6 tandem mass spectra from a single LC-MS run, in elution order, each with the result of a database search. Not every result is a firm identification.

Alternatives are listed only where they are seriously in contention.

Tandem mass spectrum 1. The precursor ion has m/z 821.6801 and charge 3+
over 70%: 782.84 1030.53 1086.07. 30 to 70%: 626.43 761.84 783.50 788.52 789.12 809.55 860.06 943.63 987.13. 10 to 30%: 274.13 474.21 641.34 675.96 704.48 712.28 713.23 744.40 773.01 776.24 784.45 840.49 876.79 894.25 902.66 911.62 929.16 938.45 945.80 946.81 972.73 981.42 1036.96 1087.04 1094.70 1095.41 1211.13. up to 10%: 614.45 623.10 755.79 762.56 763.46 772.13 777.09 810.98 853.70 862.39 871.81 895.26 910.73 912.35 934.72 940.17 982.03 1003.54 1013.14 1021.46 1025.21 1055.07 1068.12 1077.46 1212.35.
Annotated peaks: 274.13 b2, 474.21 y4, 614.45 y6-H3PO4, 626.43 y11(2+), 641.34 y5, 704.48 y12(2+), 712.28 y6, 744.40 b6, 761.84 y13(2+), 776.24 b13(2+), 783.50 y7, 784.45 y7+i, 788.52 p-H3PO4(3+), 840.49 b14(2+), 860.06 y15(2+), 862.39 b16-H3PO4(2+), 911.62 b16(2+), 912.35 y8, 940.17 b8, 943.63 y16(2+), 945.80 b17-H3PO4(2+), 981.42 y18-H3PO4(2+), 987.13 y17(2+), 1021.46 y18-H2O(2+), 1025.21 y9, 1030.53 y18(2+), 1095.41 y19(2+) or b20-H3PO4(2+)
Putative peptide: SWESSS(ph)PVDRPELEAAS(ph)PTTR with an M+1 precursor, high; alternatively SWES(ph)SSPVDRPELEAAS(ph)PTTR with an M+1 precursor, very low
Protein match: Zinc finger C3HC-type protein 1 (Zc3hc1, Q80YV2)

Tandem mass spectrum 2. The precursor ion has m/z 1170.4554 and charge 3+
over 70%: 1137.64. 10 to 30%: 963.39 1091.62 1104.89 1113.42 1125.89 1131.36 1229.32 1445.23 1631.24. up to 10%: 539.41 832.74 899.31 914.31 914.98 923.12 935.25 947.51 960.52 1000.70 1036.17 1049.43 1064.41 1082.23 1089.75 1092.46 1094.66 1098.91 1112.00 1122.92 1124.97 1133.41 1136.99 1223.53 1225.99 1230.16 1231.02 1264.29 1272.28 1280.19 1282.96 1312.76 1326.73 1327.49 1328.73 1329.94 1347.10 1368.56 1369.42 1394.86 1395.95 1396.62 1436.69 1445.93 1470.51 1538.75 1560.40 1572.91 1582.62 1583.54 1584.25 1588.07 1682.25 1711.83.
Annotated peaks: 539.41 y5, 914.31 y16-H3PO4(2+), 963.39 y16(2+), 1000.70 y18-H3PO4(2+), 1036.17 y19-H3PO4(2+), 1049.43 y18(2+), 1064.41 y20-H3PO4(2+), 1091.62 b21(2+), 1104.89 y20-NH3(2+) or y20-H2O(2+), 1113.42 y20(2+) or y9-H2O, 1131.36 y9, 1137.64 p-H3PO4(3+), 1223.53 y23-H3PO4(2+), 1229.32 y11-H3PO4, 1230.16 y11-H3PO4+i, 1280.19 y24-H3PO4(2+), 1327.49 y11, 1328.73 y24(2+), 1395.95 y26-H3PO4(2+), 1445.23 y26(2+), 1538.75 y29-H3PO4(2+), 1583.54 b16, 1631.24 y30(2+)
Putative peptide: SC(cam)SGEVTMLC(cam)SAGAGDKPEEDPVS(ph)S(ph)EESTGFK with an M+1 precursor, very low; alternatively SC(cam)SGEVTMLC(cam)SAGAGDKPEEDPVSS(ph)EES(ph)TGFK with an M+1 precursor, very low; alternatively SC(cam)SGEVTMLC(cam)SAGAGDKPEEDPVS(ph)SEES(ph)TGFK with an M+1 precursor, very low; alternatively SC(cam)SGEVTMLC(cam)SAGAGDKPEEDPVSS(ph)EEST(ph)GFK with an M+1 precursor, very low
Protein match: PWWP domain-containing DNA repair factor 3A (Pwwp3a, Q6DID5)

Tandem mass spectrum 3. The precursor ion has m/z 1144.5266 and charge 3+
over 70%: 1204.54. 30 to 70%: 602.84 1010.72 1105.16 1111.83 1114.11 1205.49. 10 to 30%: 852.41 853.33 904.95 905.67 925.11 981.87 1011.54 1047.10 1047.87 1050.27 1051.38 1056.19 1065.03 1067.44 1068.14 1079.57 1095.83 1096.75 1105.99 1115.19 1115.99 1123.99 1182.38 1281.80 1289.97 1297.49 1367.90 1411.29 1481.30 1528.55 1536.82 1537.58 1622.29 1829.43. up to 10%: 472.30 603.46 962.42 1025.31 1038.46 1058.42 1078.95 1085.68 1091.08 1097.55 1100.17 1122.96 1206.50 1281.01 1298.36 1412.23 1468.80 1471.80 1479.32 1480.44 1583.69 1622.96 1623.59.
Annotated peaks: 472.30 y4, 602.84 y12(2+), 852.41 y8, 853.33 y8+i, 904.95 y17(2+), 981.87 b18(2+), 1010.72 y19(2+), 1058.42 y20-H2O(2+), 1065.03 b20-H3PO4(2+), 1067.44 b10 or y20(2+), 1105.16 b20-H2O(2+), 1111.83 p-H3PO4(3+), 1114.11 b20(2+), 1123.99 y21-H2O(2+), 1204.54 y12, 1205.49 y12+i, 1281.01 b24-H2O(2+), 1289.97 b24(2+) or b25-H3PO4(2+), 1297.49 b12, 1298.36 b12+i, 1367.90 y13, 1468.80 y14, 1536.82 b29(2+), 1583.69 y15
Putative peptide: TSSDS(ph)ALHTSVMNPNPQDTYPGPTPPSVLPSR with an M+1 precursor, very low; alternatively TS(ph)SDSALHTSVMNPNPQDTYPGPTPPSVLPSR with an M+1 precursor, very low; alternatively TSS(ph)DSALHTSVMNPNPQDTYPGPTPPSVLPSR with an M+1 precursor, very low; alternatively TSSDSALHTS(ph)VMNPNPQDTYPGPTPPSVLPSR with an M+1 precursor, very low

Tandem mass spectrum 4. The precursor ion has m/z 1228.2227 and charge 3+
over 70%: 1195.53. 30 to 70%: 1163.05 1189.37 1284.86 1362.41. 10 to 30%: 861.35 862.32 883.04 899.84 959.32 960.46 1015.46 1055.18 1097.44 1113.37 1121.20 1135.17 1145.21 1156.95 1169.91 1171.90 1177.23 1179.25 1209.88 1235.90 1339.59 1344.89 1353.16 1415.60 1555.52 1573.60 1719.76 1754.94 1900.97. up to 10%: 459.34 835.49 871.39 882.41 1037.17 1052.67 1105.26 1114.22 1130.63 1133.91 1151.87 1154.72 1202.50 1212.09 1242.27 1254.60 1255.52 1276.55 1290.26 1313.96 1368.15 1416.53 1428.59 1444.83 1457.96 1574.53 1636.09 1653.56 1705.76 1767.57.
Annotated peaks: 861.35 b8-H3PO4, 862.32 b8-H3PO4+i, 899.84 y16-H3PO4(2+), 959.32 b8, 960.46 b8+i, 1015.46 y9-H3PO4 or b18(2+), 1055.18 y18(2+) or b19-H2O(2+), 1105.26 y19(2+), 1113.37 y9, 1114.22 y9+i, 1133.91 y20(2+), 1163.05 b21-H2O(2+), 1171.90 b21(2+) or b22-H3PO4(2+), 1189.37 y21-H2O(2+), 1195.53 p-H3PO4(3+), 1235.90 b23-H3PO4(2+), 1242.27 y10, 1284.86 b23(2+) or b24-H3PO4(2+), 1313.96 y23(2+), 1339.59 y11, 1353.16 y24-H2O(2+), 1362.41 y24(2+), 1368.15 b25-H3PO4(2+), 1415.60 b12, 1555.52 y13, 1573.60 b14, 1574.53 b14+i, 1653.56 b15-NH3, 1705.76 b31-H3PO4(2+), 1719.76 y30(2+), 1900.97 b17
Putative peptide: SRIPS(ph)PLQPETEGTPDDEPSEPEPS(ph)PSTLIYR with an M+1 precursor, low; alternatively SRIPS(ph)PLQPETEGTPDDEPSEPEPSPS(ph)TLIYR with an M+1 precursor, very low; alternatively S(ph)RIPSPLQPETEGTPDDEPSEPEPS(ph)PSTLIYR with an M+1 precursor, very low; alternatively SRIPS(ph)PLQPETEGTPDDEPSEPEPSPST(ph)LIYR with an M+1 precursor, very low

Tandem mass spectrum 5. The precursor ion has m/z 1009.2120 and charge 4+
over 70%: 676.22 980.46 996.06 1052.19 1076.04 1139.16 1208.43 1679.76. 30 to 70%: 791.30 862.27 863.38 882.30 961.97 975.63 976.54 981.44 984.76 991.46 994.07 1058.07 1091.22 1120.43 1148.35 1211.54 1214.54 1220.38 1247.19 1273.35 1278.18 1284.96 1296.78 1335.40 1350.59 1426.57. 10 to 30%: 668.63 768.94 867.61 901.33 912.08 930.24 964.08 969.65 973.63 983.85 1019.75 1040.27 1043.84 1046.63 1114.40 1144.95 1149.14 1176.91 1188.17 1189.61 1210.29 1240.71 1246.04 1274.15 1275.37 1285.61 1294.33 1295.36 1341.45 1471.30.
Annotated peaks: 676.22 y6, 791.30 y7, 862.27 y8, 863.38 y8+i, 969.65 b18(2+), 983.85 y18(2+), 984.76 p-H3PO4(4+), 991.46 y9, 1091.22 b20(2+), 1148.35 b21(2+), 1176.91 y21(2+) or b22(2+), 1220.38 y11 or b23(2+), 1278.18 y35(3+), 1294.33 b24(2+), 1341.45 b25-H2O(2+), 1350.59 b25(2+), 1679.76 b31(2+)
Putative peptide: NSGPVSEVNTGFS(ph)PEVKEELN(deam)GSFLNQTEADPSVDMK, very low; alternatively NSGPVSEVNTGFS(ph)PEVKEELNGSFLNQTEADPSVDMK with an M+1 precursor, very low; alternatively NSGPVSEVNTGFS(ph)PEVKEELNGSFLN(deam)QTEADPSVDMK, very low; alternatively NS(ph)GPVSEVNTGFSPEVKEELNGSFLNQTEADPSVDMK with an M+1 precursor, very low

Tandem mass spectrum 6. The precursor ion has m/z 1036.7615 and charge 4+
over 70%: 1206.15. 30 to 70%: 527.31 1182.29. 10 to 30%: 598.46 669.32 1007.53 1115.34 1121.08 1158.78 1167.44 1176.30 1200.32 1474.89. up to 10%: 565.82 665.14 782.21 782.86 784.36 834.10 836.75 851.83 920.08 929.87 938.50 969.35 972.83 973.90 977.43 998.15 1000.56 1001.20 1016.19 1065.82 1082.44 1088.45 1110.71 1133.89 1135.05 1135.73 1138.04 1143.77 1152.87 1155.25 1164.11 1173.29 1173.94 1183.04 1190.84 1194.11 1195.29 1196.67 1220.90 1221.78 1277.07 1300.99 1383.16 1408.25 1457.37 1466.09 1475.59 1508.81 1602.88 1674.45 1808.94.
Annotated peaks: 527.31 y5, 598.46 y6, 669.32 y7, 1007.53 b9-NH3 or y30-H3PO4(3+), 1121.08 b31(3+), 1158.78 b32(3+), 1182.29 b33(3+), 1206.15 b23(2+) or b34(3+), 1474.89 b27(2+), 1602.88 b15
Putative peptide: SS(ph)PPRPQPPPPLLGTVSSPSSS(ph)PTHLWPSEVIAAPPSAR with an M+2 precursor, very low; alternatively SS(ph)PPRPQPPPPLLGTVSSPSSSPTHLWPS(ph)EVIAAPPSAR with an M+2 precursor, very low; alternatively S(ph)SPPRPQPPPPLLGTVSSPSSS(ph)PTHLWPSEVIAAPPSAR with an M+2 precursor, very low; alternatively SS(ph)PPRPQPPPPLLGTVSSPSS(ph)SPTHLWPSEVIAAPPSAR with an M+2 precursor, very low

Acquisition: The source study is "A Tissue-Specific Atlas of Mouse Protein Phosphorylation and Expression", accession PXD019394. Sample origin: Mus musculus. Recorded for this sample: run type: fraction series; material: testis; extract: phosphopeptides, SCX-IMAC enrichment; fraction: 5. Protease for the digest: trypsin. Recorded with CID fragmentation (instrument: LTQ Orbitrap). The fragment scans are low resolution (about ±0.5 m/z).